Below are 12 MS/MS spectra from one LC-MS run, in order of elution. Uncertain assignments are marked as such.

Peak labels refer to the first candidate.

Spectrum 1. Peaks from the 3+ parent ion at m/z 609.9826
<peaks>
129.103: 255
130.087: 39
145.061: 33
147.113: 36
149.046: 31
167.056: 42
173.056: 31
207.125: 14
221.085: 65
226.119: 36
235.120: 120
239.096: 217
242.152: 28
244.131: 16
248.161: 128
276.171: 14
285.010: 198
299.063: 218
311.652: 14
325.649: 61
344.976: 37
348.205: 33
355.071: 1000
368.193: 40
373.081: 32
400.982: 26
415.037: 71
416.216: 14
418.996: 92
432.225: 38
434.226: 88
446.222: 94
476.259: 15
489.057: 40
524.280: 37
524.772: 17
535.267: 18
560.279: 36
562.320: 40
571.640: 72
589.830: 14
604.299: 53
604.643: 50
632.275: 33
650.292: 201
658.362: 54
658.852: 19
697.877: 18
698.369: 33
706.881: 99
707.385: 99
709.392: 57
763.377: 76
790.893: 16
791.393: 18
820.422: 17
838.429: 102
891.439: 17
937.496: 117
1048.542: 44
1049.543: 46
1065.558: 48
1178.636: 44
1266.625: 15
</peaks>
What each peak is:
* 147.11 = y1
* 248.16 = y2
* 434.23 = y4
* 562.32 = y5
* 709.39 = y6
* 838.43 = y7
* 937.50 = y8
* 1065.56 = y9
* 1178.64 = y10
* 589.83 = y10²⁺
* 658.36 = y11²⁺
* 706.88 = y12²⁺
* 571.64 = y15³⁺
* 173.06 = b2
* 650.29 = b6
* 325.65 = b6²⁺
* 763.38 = b7
* 891.44 = b8
* 446.22 = b8²⁺
* 560.28 = b10²⁺
* 1266.63 = b11
* 790.89 = b14²⁺
* 129.10 = y1-H2O
* 130.09 = y1-NH3
* 416.22 = y4-H2O
* 820.42 = y7-H2O
* 1048.54 = y9-NH3
* 524.28 = y9-H2O²⁺
* 524.77 = y9-NH3²⁺
* 697.88 = y12-H2O²⁺
* 698.37 = y12-NH3²⁺
* 632.28 = b6-H2O
* 145.06 = a2
* 604.30 = parent-NH3³⁺
* 348.21 = internal PHI
* 476.26 = internal PHIQ
* 707.39 = y12²⁺ M+1
* 791.39 = b14²⁺ M+1
* 1049.54 = y9-NH3 M+1
Proposed peptide: DGDKPHIQVEFKGETK
Posterior probability: 99%
Protein: Heat shock cognate 70 kDa protein 1 (hspB, P36415) | Residues the ladder does not order: D3-K4, G13-E14

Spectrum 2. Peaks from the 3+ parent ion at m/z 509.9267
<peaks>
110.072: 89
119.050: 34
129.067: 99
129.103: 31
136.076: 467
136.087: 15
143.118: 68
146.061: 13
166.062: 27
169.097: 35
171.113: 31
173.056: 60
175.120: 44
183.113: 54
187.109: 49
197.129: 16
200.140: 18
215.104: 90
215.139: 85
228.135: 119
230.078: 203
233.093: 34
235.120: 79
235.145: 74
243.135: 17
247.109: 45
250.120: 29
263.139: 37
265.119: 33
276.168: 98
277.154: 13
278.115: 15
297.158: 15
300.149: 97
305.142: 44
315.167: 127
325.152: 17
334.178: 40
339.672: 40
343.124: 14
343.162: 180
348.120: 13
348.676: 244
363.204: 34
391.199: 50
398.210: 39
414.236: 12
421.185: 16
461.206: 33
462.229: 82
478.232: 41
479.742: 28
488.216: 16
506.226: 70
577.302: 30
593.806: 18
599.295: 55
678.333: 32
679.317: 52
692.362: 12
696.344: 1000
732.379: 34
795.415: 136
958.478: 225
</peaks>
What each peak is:
* 175.12 = y1
* 276.17 = y2
* 462.23 = y4
* 599.30 = y5
* 300.15 = y5²⁺
* 696.34 = y6
* 348.68 = y6²⁺
* 795.42 = y7
* 398.21 = y7²⁺
* 958.48 = y8
* 479.74 = y8²⁺
* 129.07 = b2
* 228.14 = b3
* 343.16 = b4
* 678.33 = y6-H2O
* 679.32 = y6-NH3
* 339.67 = y6-H2O²⁺
* 325.15 = b4-H2O
* 200.14 = a3
* 315.17 = a4
* 143.12 = internal AV-CO
* 171.11 = internal AV
* 173.06 = internal DG
* 187.11 = internal VD-CO
* 197.13 = internal VP
* 215.10 = internal VD
* 230.08 = internal DGG
* 235.12 = internal PH
* 235.15 = internal YV-CO
* 263.14 = internal YV
* 277.15 = internal IY
* 334.18 = internal GIY
* 391.20 = internal GGIY
* 421.19 = internal PHGE
* 110.07 = Imm-H
* 136.08 = Imm-Y
Proposed peptide: GAVDGGIYVPHGETR
Posterior probability: 99%
Protein: Large ribosomal subunit protein uL18 (rpl5, Q54XX3) | Residues the ladder does not order: G1-A2, G5-I7, G12-E13

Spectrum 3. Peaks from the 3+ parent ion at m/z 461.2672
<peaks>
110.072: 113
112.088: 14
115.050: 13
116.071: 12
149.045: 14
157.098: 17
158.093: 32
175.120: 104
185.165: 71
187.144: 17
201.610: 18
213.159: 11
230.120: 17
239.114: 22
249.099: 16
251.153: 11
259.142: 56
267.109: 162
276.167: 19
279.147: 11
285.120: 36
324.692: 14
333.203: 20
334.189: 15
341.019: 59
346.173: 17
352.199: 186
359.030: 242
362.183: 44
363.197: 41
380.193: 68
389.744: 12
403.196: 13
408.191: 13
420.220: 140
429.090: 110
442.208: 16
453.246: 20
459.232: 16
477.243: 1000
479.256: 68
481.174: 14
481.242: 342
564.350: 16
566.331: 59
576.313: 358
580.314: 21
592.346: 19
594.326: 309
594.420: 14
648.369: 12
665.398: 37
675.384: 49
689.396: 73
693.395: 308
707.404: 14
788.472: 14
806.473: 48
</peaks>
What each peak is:
* 175.12 = y1
* 276.17 = y2
* 363.20 = y3
* 420.22 = y4
* 477.24 = y5
* 576.31 = y6
* 689.40 = y7
* 788.47 = y8
* 352.20 = b3
* 481.24 = b4
* 594.33 = b5
* 693.40 = b6
* 806.47 = b7
* 158.09 = y1-NH3
* 259.14 = y2-NH3
* 346.17 = y3-NH3
* 403.20 = y4-NH3
* 201.61 = y4-H2O²⁺
* 459.23 = y5-H2O
* 230.12 = y5-H2O²⁺
* 334.19 = b3-H2O
* 675.38 = b6-H2O
* 187.14 = a2
* 453.25 = a4
* 566.33 = a5
* 665.40 = a6
* 115.05 = internal GG
* 157.10 = internal VG
* 185.17 = internal IV-CO
* 213.16 = internal IV
* 239.11 = internal HE-CO
* 249.10 = internal HE-H2O
* 251.15 = internal IH
* 267.11 = internal HE
* 362.18 = internal IHE-H2O
* 380.19 = internal IHE
* 110.07 = Imm-H
* 112.09 = Imm-R-NH3
Proposed peptide: TIHEIVLVGGSTR
Posterior probability: 99%
Protein: Heat shock cognate 70 kDa protein 2 (hspE-1, Q557E0) | Residues the ladder does not order: T1-H3

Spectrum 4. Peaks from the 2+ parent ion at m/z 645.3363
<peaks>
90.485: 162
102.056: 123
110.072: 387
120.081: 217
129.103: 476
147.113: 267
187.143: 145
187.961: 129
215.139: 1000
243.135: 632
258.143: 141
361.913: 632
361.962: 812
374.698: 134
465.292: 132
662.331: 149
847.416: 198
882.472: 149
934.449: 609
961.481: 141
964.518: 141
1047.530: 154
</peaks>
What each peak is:
* 147.11 = y1
* 662.33 = y6
* 847.42 = y8
* 934.45 = y9
* 1047.53 = y10
* 243.14 = b2
* 129.10 = y1-H2O
* 258.14 = y2-H2O
* 102.06 = a1
* 215.14 = a2
Proposed peptide: ELISNASDAIEK
Posterior probability: 90%
Protein: TNF receptor-associated protein 1 homolog, mitochondrial (trap1, Q86L04) | Residues the ladder does not order: E1-L2, N5-A6, S7-E11

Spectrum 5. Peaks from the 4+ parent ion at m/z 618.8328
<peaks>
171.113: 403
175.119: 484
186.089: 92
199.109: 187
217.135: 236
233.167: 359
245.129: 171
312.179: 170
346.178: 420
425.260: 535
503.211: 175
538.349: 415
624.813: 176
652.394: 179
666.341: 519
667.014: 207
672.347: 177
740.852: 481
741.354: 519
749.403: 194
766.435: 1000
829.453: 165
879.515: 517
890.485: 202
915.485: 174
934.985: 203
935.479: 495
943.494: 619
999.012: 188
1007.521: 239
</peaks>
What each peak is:
* 175.12 = y1
* 312.18 = y2
* 425.26 = y3
* 538.35 = y4
* 652.39 = y5
* 766.44 = y6
* 879.52 = y7
* 943.49 = y17²⁺
* 1007.52 = y18²⁺
* 199.11 = b2
* 346.18 = b3
* 740.85 = b14²⁺
* 749.40 = y6-NH3
* 934.99 = y17-NH3²⁺
* 999.01 = y18-NH3²⁺
* 171.11 = a2
* 186.09 = internal QG
* 217.14 = internal PF-CO
* 245.13 = internal PF
* 741.35 = b14²⁺ M+1
Proposed peptide: TPFLQGGDAGNREHLINNLIHR
Posterior probability: 99%
Protein: Large ribosomal subunit protein uL30 (rpl7, P11874) | Residues the ladder does not order: T1-P2, G6-H14

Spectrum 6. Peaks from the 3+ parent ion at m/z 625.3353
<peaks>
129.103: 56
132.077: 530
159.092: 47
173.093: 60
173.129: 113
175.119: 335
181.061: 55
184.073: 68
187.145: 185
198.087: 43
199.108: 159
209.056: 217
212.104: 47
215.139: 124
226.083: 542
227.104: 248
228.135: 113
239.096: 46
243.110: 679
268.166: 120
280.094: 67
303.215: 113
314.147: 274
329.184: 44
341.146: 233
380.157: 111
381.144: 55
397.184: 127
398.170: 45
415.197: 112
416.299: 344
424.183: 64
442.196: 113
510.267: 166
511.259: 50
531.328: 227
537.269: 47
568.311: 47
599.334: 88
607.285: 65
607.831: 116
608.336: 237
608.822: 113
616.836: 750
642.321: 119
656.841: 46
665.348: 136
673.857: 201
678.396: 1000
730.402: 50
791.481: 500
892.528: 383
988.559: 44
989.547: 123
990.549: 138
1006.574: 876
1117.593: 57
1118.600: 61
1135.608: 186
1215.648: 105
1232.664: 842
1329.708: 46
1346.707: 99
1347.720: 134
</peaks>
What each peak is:
* 175.12 = y1
* 303.22 = y2
* 416.30 = y3
* 531.33 = y4
* 678.40 = y5
* 791.48 = y6
* 892.53 = y7
* 1006.57 = y8
* 1135.61 = y9
* 568.31 = y9²⁺
* 1232.66 = y10
* 616.84 = y10²⁺
* 1346.71 = y11
* 673.86 = y11²⁺
* 730.40 = y12²⁺
* 243.11 = b2
* 314.15 = b3
* 415.20 = b4
* 642.32 = b6
* 988.56 = y8-H2O
* 989.55 = y8-NH3
* 1117.59 = y9-H2O
* 1215.65 = y10-NH3
* 607.83 = y10-H2O²⁺
* 665.35 = y11-NH3²⁺
* 226.08 = b2-NH3
* 397.18 = b4-H2O
* 398.17 = b4-NH3
* 510.27 = b5-H2O
* 173.09 = internal AT
* 187.15 = internal TL-CO
* 199.11 = internal PE-CO
* 212.10 = internal NP
* 215.14 = internal TL
* 227.10 = internal PE
* 228.14 = internal LN
* 329.18 = internal TLN
* 341.15 = internal NPE
* 442.20 = internal PENT
* 990.55 = y8-NH3 M+1
* 1118.60 = y9-H2O M+1
* 1347.72 = y11 M+1
Proposed peptide: NQATLNPENTIFDIKR
Posterior probability: 99%
Protein: Luminal-binding protein 2 (bip2, Q8T869) | Residues the ladder does not order: N1-Q2

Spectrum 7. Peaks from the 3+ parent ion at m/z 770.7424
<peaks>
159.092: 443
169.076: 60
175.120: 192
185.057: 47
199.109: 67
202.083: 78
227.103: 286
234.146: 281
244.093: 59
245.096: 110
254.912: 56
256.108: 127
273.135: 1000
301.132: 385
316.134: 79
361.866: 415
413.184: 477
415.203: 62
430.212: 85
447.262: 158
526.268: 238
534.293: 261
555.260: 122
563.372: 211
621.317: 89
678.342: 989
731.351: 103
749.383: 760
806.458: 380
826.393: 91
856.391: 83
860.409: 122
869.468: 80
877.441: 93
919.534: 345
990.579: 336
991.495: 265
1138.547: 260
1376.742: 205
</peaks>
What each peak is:
* 175.12 = y1
* 563.37 = y4
* 806.46 = y6
* 919.53 = y7
* 990.58 = y8
* 1376.74 = y12
* 869.47 = y15²⁺
* 991.50 = b10
* 555.26 = b6-H2O
* 316.13 = internal PM[+15.9949]A
* 415.20 = internal PM[+15.9949]AV
Proposed peptide: GTPM[+15.9949]AVTFIGNNTAIQDLFKR
Posterior probability: 90%
Protein: Tubulin beta chain (tubB, P32256) | Residues the ladder does not order: G1-V6, T7-I9, N11-T13, Q16-D17, L18-K20

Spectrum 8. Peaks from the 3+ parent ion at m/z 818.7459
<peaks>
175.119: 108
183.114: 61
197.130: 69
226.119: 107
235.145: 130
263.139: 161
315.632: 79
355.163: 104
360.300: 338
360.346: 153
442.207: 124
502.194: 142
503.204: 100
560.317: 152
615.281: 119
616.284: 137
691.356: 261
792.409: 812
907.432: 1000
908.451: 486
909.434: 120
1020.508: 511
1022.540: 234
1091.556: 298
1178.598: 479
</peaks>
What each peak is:
* 175.12 = y1
* 560.32 = y5
* 691.36 = y6
* 792.41 = y7
* 907.43 = y8
* 1020.51 = y9
* 1091.56 = y10
* 1178.60 = y11
* 263.14 = b2
* 235.15 = a2
* 226.12 = internal PQ
* 355.16 = internal PQE
* 502.19 = internal PQEM[+15.9949]
* 615.28 = internal PQEM[+15.9949]I
Proposed peptide: VYPQEM[+15.9949]IQTGISAIDTMNSIAR
Posterior probability: 90%
Protein: V-type proton ATPase subunit B (vatB, Q76NU1) | Residues the ladder does not order: V1-Y2, P3-I11, N18-A21

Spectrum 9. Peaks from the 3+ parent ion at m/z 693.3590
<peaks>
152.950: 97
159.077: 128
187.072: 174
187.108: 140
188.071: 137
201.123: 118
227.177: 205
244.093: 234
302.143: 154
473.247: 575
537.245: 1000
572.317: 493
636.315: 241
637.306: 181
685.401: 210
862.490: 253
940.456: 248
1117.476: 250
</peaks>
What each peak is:
* 537.25 = y5
* 636.32 = y6
* 862.49 = y8
* 187.07 = b2
* 244.09 = b3
* 473.25 = y5-CH4SO
* 572.32 = y6-CH4SO
* 685.40 = y7-CH4SO
* 159.08 = a2
* 201.12 = internal LS
* 227.18 = internal IL
Proposed peptide: DAGLSTSEINEVILVGGM[+15.9949]TR
Posterior probability: 90%
Protein: Heat shock 70 kDa protein, mitochondrial (mhsp70, Q8I0H7) | Residues the ladder does not order: D1-A2, L4-V12, G16-R20

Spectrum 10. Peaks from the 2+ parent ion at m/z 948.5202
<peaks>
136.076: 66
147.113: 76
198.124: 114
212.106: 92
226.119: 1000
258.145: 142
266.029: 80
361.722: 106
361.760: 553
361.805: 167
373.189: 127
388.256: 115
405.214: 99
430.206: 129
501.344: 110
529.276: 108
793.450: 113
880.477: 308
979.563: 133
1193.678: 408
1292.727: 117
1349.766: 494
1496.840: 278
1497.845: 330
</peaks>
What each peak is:
* 147.11 = y1
* 388.26 = y3
* 501.34 = y4
* 793.45 = y6
* 880.48 = y7
* 1193.68 = y10
* 1349.77 = y12
* 1496.84 = y13
* 258.15 = y2-NH3
* 198.12 = internal PQ-CO
* 226.12 = internal PQ
* 373.19 = internal PQF
* 405.21 = internal FGVT
* 430.21 = internal PQFG
* 529.28 = internal PQFGV
* 136.08 = Imm-Y
* 1497.85 = y13 M+1
Proposed peptide: SSPQFGVTLVSYELLQK
Posterior probability: 99%
Protein: Calcium-binding mitochondrial carrier protein (mcfO, Q54RB9) | Residues the ladder does not order: S1-Q4, G6-V7, T8-V10, Y12-E13, L15-Q16

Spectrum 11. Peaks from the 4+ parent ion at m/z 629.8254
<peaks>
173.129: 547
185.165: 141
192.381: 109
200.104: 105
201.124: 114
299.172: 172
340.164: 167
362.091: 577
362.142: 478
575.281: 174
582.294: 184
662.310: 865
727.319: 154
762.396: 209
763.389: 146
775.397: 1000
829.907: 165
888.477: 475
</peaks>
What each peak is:
* 575.28 = y6
* 662.31 = y7
* 775.40 = y8
* 888.48 = y9
* 201.12 = b2
* 727.32 = b7
* 173.13 = a2
* 200.10 = internal QA
* 299.17 = internal AVQ
Proposed peptide: SINPDEAVAYGAAVQAAILSNEGGAK
Posterior probability: 60%

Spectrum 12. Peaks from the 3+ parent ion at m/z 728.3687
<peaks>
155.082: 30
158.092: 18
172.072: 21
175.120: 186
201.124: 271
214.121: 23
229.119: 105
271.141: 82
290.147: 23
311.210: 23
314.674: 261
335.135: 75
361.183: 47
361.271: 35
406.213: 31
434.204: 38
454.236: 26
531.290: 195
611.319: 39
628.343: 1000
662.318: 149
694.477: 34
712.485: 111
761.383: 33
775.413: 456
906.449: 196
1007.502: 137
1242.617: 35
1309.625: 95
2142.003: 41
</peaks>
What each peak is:
* 175.12 = y1
* 290.15 = y2
* 361.18 = y3
* 531.29 = y5
* 628.34 = y6
* 314.67 = y6²⁺
* 775.41 = y7
* 906.45 = y8
* 1007.50 = y9
* 1309.63 = y13
* 229.12 = b2
* 662.32 = b6
* 761.38 = b7
* 158.09 = y1-NH3
* 611.32 = y6-NH3
* 201.12 = a2
* 155.08 = internal PG
* 172.07 = internal GN
* 214.12 = internal NV
* 271.14 = internal GNV
* 335.14 = internal YGN
* 434.20 = internal YGNV
Proposed peptide: DLYGNVVLSGGTTMFPGIADR
Posterior probability: 99%
Residues the ladder does not order: D1-L2, Y3-V6, S9-T12, G17-I18

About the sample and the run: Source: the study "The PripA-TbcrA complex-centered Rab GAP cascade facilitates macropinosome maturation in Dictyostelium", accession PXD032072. The sample was sourced from Dictyostelium discoideum. Digestion protease: trypsin. Spectra were acquired by HCD fragmentation; the instrument was Q Exactive.